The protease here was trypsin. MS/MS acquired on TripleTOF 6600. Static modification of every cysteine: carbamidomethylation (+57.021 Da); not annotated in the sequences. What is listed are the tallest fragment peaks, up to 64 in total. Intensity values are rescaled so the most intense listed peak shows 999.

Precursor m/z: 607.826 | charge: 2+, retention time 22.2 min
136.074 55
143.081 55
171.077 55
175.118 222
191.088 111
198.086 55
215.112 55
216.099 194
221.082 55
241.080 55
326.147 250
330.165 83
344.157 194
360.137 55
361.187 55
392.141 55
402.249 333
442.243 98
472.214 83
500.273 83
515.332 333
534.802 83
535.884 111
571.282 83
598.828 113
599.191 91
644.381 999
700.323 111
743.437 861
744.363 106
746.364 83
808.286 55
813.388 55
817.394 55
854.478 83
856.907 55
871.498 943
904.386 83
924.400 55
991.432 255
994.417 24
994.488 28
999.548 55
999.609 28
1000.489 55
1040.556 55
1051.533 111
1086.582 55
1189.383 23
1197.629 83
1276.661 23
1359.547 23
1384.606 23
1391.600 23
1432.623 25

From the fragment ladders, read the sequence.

A precursor at m/z 607.826 with charge 2+ means a neutral mass of 1213.637 Da.

The y-ion series, read from the C-terminus, with a start of 19.018 (water plus a proton):
y1 175.118: +156.100 = R
y3 402.249: +227.131 = perhaps A + R, or L/I + N, or Q + V (order unknown)
y4 515.332: +113.083 = L/I
y5 644.381: +129.049 = E
y6 743.437: +99.056 = V
y7 871.498: +128.061 = Q
y8 999.548: +128.050 = Q
y9 1086.582: +87.034 = S
Beyond the last y ion, up to the whole peptide (MH+): 128.06 = perhaps Q, or A + G (order unknown)

b ladder as read from the N-terminus, with a proton (1.007) as the base:
b(n) 216.099: +215.092 = perhaps N + T, or Q + S (order unknown)
b(n) 344.157: +128.058 = Q
b(n) 472.214: +128.057 = Q
b(n) 571.282: +99.068 = V
b(n) 700.323: +129.041 = E

Sequence with mass gaps: [gap 128.06]SQQVEL[gap 227.131]R. Any L could be I.

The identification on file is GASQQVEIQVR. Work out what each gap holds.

128.06: GA, 128.059 by calculation
227.131: QV, 227.127 by calculation
Calculated mass 1213.641 Da; observed 1213.637 Da.

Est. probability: 99%
Ion assignments: [(175.12, "y1"), (402.25, "y3"), (515.33, "y4"), (644.38, "y5"), (743.44, "y6"), (871.50, "y7"), (999.55, "y8"), (500.27, "y8 2+"), (1086.58, "y9"), (216.10, "b3"), (344.16, "b4"), (472.21, "b5"), (571.28, "b6"), (700.32, "b7"), (1040.56, "b10"), (854.48, "y7-NH3"), (534.80, "y9-H2O 2+"), (198.09, "b3-H2O"), (326.15, "b4-H2O"), (598.83, "precursor-H2O 2+")]